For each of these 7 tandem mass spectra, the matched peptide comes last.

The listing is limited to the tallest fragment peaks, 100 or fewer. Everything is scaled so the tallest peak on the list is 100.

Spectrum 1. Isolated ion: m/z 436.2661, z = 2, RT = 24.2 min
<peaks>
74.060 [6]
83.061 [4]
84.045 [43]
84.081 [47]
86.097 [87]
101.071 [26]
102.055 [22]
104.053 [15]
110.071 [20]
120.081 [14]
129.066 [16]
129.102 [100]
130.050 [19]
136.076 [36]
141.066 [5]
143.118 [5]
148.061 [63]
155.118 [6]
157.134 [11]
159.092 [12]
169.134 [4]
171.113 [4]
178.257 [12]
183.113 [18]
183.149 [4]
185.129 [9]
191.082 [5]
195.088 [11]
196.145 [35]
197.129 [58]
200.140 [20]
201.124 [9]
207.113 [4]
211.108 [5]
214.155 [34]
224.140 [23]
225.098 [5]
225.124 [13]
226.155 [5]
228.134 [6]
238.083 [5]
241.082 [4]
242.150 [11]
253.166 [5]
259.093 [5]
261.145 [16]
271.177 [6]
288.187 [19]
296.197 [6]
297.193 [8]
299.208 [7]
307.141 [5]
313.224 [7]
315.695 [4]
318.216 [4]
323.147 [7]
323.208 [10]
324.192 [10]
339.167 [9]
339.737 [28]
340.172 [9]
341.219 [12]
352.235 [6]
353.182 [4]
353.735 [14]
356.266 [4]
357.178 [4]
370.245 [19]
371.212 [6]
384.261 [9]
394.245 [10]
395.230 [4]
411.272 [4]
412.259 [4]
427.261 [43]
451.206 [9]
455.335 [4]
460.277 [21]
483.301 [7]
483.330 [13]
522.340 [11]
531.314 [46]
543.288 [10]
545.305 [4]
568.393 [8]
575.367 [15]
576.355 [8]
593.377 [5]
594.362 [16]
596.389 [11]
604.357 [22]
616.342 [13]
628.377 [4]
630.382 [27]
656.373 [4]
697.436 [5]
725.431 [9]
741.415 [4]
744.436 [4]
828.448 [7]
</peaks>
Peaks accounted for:
148.06 → y1
261.15 → y2
460.28 → y4
531.31 → y5
630.38 → y6
315.70 → y6^2
242.15 → b2
341.22 → b3
412.26 → b4
130.05 → y1-H2O
224.14 → b2-H2O
225.12 → b2-NH3
323.21 → b3-H2O
324.19 → b3-NH3
394.25 → b4-H2O
395.23 → b4-NH3
522.34 → b5-H2O
593.38 → b6-H2O
594.36 → b6-NH3
297.19 → b6-H2O^2
353.74 → b7-H2O^2
101.07 → a1
214.16 → a2
313.22 → a3
384.26 → a4
427.26 → prec-H2O^2
271.18 → int. AKA
299.21 → int. VAK
370.25 → int. VAKA
84.05 → immonium E-H2O
84.08 → immonium K-NH3
86.10 → immonium L/I
102.06 → immonium E
Rank 1: QLVAKALE [99%]
PTMs: none
Calculated mass: 870.5175 Da
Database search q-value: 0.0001
Organism: Homo sapiens

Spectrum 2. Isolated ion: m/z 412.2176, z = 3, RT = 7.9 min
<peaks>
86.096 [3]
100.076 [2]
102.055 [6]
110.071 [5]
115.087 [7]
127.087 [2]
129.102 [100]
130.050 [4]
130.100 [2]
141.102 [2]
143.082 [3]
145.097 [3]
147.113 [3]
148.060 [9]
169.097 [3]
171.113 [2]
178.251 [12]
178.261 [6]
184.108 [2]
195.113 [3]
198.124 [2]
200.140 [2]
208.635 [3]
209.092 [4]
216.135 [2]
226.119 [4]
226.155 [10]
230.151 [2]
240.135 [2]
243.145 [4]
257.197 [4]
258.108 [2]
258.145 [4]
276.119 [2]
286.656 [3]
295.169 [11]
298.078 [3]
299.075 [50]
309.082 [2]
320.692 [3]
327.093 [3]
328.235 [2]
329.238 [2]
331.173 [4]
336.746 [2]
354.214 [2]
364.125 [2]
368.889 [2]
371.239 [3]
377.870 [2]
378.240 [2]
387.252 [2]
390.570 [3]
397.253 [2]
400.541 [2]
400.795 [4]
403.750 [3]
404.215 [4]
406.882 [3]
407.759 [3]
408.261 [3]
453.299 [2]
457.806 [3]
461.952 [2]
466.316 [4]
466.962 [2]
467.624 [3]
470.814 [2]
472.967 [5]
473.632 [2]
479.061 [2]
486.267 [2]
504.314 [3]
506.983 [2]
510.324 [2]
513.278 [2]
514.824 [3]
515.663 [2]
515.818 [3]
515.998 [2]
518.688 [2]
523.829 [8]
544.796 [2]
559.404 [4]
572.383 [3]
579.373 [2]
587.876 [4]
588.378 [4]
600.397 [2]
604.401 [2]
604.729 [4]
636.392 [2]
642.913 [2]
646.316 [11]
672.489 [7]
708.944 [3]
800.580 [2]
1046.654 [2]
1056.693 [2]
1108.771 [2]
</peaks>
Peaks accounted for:
148.06 → y1
276.12 → y2
404.22 → y3
295.17 → y5^2
331.17 → b3
646.32 → b6
130.05 → y1-H2O
258.11 → y2-H2O
258.15 → y4-NH3^2
286.66 → y5-NH3^2
513.28 → b5-H2O
86.10 → immonium L/I
102.06 → immonium E
Rank 1: SSRISDGKKQE [90%]
PTMs: none
Calculated mass: 1233.6313 Da
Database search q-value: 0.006
Organism: Homo sapiens

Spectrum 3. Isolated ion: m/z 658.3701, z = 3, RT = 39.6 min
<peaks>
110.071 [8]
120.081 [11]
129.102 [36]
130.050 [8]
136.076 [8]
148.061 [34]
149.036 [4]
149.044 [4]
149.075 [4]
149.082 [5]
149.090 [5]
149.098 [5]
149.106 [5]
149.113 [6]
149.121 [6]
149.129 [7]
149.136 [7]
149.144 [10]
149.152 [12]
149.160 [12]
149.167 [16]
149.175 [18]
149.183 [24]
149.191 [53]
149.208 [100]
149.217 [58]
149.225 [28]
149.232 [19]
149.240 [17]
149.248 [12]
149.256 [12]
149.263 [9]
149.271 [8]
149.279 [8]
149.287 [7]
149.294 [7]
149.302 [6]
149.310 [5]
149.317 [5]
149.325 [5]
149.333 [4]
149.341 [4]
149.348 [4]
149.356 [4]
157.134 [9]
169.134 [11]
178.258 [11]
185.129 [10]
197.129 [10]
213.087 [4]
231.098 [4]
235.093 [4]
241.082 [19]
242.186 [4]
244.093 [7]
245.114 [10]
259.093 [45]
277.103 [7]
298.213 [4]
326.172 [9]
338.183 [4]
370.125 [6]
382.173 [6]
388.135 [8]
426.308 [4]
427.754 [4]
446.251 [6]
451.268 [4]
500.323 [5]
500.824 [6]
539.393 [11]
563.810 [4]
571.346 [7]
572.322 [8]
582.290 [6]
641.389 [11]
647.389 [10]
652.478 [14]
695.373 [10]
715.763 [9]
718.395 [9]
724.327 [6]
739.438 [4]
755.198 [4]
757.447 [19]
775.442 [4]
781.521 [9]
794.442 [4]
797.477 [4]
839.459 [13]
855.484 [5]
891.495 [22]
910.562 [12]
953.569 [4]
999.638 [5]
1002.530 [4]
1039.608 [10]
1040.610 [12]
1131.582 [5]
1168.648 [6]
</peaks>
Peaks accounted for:
148.06 → y1
245.11 → y2
382.17 → y3
582.29 → y5
695.37 → y6
794.44 → y7
891.50 → y8
446.25 → y8^2
757.45 → b7
427.75 → b8^2
953.57 → b9
130.05 → y1-H2O
1002.53 → y9-H2O
149.10 → b3-H2O^2
739.44 → b7-H2O
110.07 → immonium H
Rank 1: SVKLTEVPVEPVLTVHPE [90%]
PTMs: none
Calculated mass: 1972.0881 Da
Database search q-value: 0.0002
Organism: Homo sapiens

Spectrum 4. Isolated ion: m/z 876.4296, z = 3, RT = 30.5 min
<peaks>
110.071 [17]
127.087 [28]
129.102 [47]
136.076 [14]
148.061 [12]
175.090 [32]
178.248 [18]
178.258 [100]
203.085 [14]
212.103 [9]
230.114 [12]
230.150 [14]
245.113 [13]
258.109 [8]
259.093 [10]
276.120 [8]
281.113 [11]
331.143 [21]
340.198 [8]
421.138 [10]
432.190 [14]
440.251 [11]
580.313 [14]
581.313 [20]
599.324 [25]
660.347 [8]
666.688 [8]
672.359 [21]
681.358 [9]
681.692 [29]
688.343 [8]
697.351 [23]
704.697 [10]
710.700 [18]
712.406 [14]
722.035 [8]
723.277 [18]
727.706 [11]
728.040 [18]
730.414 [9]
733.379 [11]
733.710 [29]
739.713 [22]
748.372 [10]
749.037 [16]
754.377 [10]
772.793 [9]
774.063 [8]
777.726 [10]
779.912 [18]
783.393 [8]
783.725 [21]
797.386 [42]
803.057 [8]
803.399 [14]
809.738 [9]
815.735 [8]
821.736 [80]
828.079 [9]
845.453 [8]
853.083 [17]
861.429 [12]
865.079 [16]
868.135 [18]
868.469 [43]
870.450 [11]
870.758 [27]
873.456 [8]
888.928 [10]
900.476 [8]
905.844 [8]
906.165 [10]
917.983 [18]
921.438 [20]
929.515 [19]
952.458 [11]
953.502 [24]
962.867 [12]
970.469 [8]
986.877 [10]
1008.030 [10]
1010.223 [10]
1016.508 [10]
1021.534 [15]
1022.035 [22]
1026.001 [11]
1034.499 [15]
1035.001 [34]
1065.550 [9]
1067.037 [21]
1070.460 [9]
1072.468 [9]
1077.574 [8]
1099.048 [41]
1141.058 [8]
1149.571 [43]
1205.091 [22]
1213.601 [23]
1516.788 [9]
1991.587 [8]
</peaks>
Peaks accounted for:
281.11 → y2
723.28 → y6
1070.46 → y9
970.47 → y17^2
1034.50 → y18^2
203.09 → b2
331.14 → b3
432.19 → b4
688.34 → b6
1021.53 → b18^2
175.09 → a2
660.35 → a6
870.76 → prec-NH3^3
110.07 → immonium H
136.08 → immonium Y
1022.04 → b18^2 M+1
1035.00 → y18^2 M+1
Rank 1: AMQTKQVSNIGRKDYLAHSSMDF [90%]
PTMs: none
Calculated mass: 2626.2632 Da
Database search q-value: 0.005
Organism: Homo sapiens

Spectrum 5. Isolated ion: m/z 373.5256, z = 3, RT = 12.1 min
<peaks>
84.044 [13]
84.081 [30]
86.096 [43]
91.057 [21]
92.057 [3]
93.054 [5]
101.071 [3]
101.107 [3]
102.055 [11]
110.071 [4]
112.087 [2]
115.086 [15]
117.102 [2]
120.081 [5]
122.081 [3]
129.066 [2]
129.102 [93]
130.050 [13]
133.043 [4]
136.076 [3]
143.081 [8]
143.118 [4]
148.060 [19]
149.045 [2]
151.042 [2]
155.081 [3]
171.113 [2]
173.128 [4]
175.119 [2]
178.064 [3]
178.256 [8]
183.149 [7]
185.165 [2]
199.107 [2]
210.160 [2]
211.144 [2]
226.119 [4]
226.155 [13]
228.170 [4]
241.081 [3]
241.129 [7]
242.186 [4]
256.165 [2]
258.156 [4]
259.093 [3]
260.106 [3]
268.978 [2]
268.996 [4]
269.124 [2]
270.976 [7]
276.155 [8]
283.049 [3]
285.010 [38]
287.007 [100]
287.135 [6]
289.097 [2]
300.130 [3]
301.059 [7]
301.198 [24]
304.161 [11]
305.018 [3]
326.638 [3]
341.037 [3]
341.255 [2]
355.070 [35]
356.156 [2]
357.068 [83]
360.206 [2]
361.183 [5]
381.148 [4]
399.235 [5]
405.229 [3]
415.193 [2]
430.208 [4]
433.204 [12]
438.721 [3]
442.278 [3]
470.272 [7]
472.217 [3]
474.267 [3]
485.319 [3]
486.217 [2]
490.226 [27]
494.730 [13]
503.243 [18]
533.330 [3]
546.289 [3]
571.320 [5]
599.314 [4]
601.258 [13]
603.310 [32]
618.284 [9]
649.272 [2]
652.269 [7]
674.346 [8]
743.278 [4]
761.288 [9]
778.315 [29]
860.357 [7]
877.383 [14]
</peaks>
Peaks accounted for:
148.06 → y1
304.16 → y2
433.20 → y3
490.23 → y4
618.28 → y5
778.32 → y6
877.38 → y7
503.24 → y8^2
242.19 → b2
341.26 → b3
130.05 → y1-H2O
287.14 → y2-NH3
415.19 → y3-H2O
472.22 → y4-H2O
601.26 → y5-NH3
761.29 → y6-NH3
381.15 → y6-NH3^2
860.36 → y7-NH3
494.73 → y8-NH3^2
84.04 → immonium E-H2O
84.08 → immonium K-NH3
86.10 → immonium L/I
101.07 → immonium Q
101.11 → immonium K
102.06 → immonium E
112.09 → immonium R-NH3
133.04 → immonium C(cam)
Rank 1: IKVC[Carbamidomethyl]QGERE [99%]
PTMs: carbamidomethylation on C4
Calculated mass: 1117.5550 Da
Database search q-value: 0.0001
Organism: Homo sapiens

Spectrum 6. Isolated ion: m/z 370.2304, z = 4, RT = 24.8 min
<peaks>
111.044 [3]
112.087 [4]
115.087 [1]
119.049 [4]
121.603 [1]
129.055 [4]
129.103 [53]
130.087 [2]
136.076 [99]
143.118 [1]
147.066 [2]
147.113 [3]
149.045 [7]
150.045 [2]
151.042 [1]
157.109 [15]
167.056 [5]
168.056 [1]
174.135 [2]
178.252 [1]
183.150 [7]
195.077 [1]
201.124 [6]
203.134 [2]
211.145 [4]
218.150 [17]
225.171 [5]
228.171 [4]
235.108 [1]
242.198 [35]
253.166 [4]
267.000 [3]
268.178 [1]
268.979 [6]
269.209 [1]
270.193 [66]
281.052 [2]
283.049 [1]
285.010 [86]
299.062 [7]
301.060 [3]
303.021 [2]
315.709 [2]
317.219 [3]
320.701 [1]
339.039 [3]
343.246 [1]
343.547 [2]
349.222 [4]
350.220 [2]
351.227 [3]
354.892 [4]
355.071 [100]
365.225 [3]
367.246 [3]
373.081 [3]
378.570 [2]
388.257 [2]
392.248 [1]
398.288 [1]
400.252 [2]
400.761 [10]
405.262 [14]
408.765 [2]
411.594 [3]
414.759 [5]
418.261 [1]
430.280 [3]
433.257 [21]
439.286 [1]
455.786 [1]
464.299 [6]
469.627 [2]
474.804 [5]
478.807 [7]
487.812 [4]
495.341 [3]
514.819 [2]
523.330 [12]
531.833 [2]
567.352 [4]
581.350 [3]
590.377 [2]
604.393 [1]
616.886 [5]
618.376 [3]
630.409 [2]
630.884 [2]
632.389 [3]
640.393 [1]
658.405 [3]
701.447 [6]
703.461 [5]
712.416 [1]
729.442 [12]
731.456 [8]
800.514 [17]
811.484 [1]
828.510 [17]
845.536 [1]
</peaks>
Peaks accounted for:
218.15 → y2
317.22 → y3
388.26 → y4
418.26 → y7^2
474.80 → y8^2
523.33 → y9^2
349.22 → y9^3
270.19 → b2
433.26 → b3
400.25 → b6^2
464.30 → b7^2
581.35 → b9^2
630.88 → b10^2
201.12 → y2-NH3
514.82 → y9-NH3^2
253.17 → b2-NH3
455.79 → b7-NH3^2
242.20 → a2
405.26 → a3
367.25 → int. PLR
398.29 → int. LRK
495.34 → int. PLRK
658.41 → int. PLRKY
729.44 → int. PLRKYA
112.09 → immonium R-NH3
136.08 → immonium Y
Rank 1: RLYPLRKYAVKA [99%]
PTMs: none
Calculated mass: 1476.8929 Da
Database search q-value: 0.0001
Organism: Homo sapiens

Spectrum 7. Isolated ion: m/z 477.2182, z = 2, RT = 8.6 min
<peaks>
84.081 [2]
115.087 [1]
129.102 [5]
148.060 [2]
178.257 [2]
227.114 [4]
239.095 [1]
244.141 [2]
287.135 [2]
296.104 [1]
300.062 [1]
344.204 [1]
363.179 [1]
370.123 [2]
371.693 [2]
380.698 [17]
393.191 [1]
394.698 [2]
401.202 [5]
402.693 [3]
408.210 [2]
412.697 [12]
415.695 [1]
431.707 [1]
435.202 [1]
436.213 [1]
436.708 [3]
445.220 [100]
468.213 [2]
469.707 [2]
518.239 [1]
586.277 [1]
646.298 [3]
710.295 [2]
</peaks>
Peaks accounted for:
148.06 → y1
435.20 → y3
710.30 → y5
244.14 → b2
287.14 → y2-NH3
518.24 → y4-CH4SO
646.30 → y5-CH4SO
227.11 → b2-NH3
586.28 → b5-CH4SO
344.20 → a3
445.22 → prec-CH4SO^2
468.21 → prec-H2O^2
Rank 1: SRQM[Oxidation]MRE [85%]; alternatively SRQMM[Oxidation]RE [5%]
These differ only in where the modification sits.
PTMs: oxidation on M4
Calculated mass: 952.4219 Da
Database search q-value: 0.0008
Organism: Homo sapiens

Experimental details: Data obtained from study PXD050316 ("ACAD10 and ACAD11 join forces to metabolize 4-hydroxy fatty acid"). The specimen is from Homo sapiens. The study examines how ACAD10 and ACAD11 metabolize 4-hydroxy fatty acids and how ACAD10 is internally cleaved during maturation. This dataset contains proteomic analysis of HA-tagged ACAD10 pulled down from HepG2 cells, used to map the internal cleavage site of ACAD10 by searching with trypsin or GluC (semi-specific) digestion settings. The sample: material: cell lysate affinity pull-down; extract: anti-HA pull-down. Digestion enzyme: Glu-C. Precursors were fragmented using HCD; instrument: Orbitrap Fusion Lumos.